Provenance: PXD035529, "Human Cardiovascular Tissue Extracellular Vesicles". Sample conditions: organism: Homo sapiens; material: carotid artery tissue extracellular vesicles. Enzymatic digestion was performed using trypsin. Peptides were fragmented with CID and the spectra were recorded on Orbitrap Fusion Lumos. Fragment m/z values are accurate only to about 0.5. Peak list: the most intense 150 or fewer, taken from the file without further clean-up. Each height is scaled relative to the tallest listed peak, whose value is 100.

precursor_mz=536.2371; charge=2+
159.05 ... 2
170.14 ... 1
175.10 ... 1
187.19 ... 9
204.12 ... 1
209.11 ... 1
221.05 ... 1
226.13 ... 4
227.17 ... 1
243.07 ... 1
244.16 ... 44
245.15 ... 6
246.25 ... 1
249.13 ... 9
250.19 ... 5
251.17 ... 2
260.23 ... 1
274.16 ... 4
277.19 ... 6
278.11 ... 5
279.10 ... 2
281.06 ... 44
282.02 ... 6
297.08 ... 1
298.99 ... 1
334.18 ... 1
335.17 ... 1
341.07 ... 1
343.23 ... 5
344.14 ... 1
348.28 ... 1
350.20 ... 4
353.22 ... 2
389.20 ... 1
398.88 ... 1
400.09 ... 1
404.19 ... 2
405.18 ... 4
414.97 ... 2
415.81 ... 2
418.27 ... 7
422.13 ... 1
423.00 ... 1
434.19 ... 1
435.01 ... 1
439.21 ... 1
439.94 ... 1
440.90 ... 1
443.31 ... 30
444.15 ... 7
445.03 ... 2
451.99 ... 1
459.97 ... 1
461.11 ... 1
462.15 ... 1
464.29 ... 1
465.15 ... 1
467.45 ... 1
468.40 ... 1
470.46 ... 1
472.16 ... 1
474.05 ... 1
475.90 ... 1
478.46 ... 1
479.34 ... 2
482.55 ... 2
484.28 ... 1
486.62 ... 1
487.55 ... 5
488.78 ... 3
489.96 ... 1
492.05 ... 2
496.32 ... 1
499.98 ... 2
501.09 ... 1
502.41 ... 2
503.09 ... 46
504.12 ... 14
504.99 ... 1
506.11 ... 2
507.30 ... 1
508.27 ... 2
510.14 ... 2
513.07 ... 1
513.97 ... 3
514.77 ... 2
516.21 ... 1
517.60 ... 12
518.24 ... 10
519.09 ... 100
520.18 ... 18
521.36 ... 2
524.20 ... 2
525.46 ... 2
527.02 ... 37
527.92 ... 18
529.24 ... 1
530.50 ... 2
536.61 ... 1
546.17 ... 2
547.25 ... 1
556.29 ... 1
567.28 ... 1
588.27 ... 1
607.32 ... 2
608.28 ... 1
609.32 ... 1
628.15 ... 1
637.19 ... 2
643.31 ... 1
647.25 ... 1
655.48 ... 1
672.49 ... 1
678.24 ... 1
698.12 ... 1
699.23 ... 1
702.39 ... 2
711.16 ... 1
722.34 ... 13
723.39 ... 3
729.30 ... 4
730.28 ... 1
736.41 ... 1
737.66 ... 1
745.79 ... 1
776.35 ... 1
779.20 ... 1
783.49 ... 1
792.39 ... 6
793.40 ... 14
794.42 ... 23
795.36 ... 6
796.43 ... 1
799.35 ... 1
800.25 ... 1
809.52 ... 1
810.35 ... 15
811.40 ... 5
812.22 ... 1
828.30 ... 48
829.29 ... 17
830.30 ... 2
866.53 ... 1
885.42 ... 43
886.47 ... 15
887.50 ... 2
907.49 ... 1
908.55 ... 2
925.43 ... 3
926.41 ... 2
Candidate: GEYDM[+31.9898]TVPK
Conf.: probable
Alternatives: none
PTMs: dioxidation on M5
Protein: Neuroblast differentiation-associated protein AHNAK (AHNAK, Q09666)
Protein positions: 962-970
Organism: Homo sapiens
Order taken from the database: G1-E2, M5-T6
Assignments: 187.19 b2+ | 226.13 y2-H2O+ | 244.16 y2+ | 343.23 y3+ | 350.20 b3+ | 443.31 y7++ | 527.02 parent-H2O++ | 607.32 y5+ | 608.28 y5+ iso1 | 722.34 y6+ | 723.39 y6+ iso1 | 729.30 b6+ | 730.28 b6+ iso1 | 810.35 b7-H2O+ | 811.40 b7-H2O+ iso1 | 828.30 b7+ | 829.29 b7+ iso1 | 885.42 y7+ | 886.47 y7+ iso1 | 925.43 b8+ | 926.41 b8+ iso1